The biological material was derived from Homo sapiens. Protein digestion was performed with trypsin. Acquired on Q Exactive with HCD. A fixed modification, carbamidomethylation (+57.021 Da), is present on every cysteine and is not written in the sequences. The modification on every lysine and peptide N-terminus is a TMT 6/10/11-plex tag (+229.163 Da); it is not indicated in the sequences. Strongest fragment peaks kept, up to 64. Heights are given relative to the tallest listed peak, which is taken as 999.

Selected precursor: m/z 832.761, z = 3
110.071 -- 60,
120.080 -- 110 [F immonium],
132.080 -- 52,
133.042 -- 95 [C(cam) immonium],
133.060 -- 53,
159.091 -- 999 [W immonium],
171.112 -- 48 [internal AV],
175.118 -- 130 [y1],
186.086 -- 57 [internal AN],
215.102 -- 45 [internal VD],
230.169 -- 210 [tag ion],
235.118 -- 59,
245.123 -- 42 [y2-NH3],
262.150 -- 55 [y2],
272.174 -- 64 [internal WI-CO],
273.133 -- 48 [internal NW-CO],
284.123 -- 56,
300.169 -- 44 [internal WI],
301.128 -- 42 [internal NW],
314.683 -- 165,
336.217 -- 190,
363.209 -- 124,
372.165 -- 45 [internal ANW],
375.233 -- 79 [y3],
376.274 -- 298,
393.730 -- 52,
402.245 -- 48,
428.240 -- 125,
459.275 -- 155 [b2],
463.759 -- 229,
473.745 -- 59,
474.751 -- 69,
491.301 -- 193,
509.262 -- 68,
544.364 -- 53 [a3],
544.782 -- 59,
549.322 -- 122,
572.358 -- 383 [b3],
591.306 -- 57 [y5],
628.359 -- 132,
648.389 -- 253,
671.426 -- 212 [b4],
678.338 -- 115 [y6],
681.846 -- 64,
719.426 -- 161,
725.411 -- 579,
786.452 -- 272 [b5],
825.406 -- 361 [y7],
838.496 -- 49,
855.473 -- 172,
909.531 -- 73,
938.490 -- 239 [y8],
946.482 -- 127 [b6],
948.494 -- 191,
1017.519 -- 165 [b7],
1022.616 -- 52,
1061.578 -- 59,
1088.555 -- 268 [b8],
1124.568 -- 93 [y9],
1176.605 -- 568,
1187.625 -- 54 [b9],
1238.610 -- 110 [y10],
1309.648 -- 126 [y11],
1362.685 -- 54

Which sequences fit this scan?
TQIVDCAAVANWIFSSELSR
Posterior probability: 99%

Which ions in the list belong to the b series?
b2, b3, b4, b5, b6, b7, b8 and b9.